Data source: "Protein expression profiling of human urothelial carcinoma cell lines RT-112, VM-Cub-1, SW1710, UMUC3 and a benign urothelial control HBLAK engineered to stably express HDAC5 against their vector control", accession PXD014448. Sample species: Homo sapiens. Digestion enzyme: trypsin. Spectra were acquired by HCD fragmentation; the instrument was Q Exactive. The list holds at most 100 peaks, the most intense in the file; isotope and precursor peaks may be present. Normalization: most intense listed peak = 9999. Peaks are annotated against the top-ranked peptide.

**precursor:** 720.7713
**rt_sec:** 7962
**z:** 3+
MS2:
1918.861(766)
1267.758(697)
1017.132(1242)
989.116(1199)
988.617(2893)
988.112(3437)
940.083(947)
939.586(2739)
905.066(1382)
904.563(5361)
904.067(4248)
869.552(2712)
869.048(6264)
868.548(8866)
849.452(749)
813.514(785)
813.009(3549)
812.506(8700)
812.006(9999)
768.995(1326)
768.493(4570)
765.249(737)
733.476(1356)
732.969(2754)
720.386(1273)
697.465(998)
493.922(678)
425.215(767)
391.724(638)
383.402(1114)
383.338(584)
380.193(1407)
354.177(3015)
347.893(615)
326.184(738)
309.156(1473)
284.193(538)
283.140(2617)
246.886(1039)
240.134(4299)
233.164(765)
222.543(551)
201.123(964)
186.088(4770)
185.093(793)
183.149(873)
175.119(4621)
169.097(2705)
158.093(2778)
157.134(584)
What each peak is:
  175.119 y1 +R
  732.969 y15++
  768.493 y16++ +A
  812.006 y17++ +S
  868.548 y18++ +L
  904.067 y19++ +A
  939.586 y20++ +A
  988.112 y21++ +P
  186.088 b2 +[+57.0215]-AG
  283.140 b3 +P
  354.177 b4 +A
  425.215 b5 +A
  158.093 a2
  326.184 a4
  169.097 int. PA
  201.123 int. LS
  240.134 int. PAA
  733.476 y15++ M+1
  768.995 y16++ M+1
  812.506 y17++ M+1
  813.009 y17++ M+2
  813.514 y17++ M+3
  869.048 y18++ M+1
  869.552 y18++ M+2
  904.563 y19++ M+1
  905.066 y19++ M+2
  940.083 y20++ M+1
  988.617 y21++ M+1
  989.116 y21++ M+2
Candidate: [+57.0215]-AGPAALSAAAAAALAAALLLLRR
Match confidence: low, 40%